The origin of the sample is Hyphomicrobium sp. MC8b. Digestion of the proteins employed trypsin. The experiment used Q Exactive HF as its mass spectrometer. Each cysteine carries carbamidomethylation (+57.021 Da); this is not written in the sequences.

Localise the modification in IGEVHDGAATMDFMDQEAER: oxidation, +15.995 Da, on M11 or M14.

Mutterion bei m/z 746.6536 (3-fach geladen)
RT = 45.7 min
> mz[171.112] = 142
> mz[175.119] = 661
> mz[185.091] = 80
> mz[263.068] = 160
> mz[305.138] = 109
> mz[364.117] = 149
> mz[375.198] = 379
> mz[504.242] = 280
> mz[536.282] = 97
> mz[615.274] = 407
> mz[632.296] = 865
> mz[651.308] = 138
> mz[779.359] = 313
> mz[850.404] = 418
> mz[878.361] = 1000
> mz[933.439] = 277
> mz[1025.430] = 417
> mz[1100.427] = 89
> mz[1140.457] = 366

The modification resides on M11; written in full, IGEVHDGAATM[+15.9949]DFMDQEAER. y7 at 878.361 and y9 at 1140.457 can be explained by M11 but not by M14.

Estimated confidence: confident, 99%
Labelled peaks: 171.112: b2, 175.119: y1, 263.068: internal M[+15.9949]D, 364.117: internal TM[+15.9949]D, 375.198: y3, 504.242: y4, 536.282: b5, 615.274: y5-17, 632.296: y5, 651.308: b6, 779.359: b8, 850.404: b9, 878.361: y7, 933.439: b10-18, 1025.430: y8, 1140.457: y9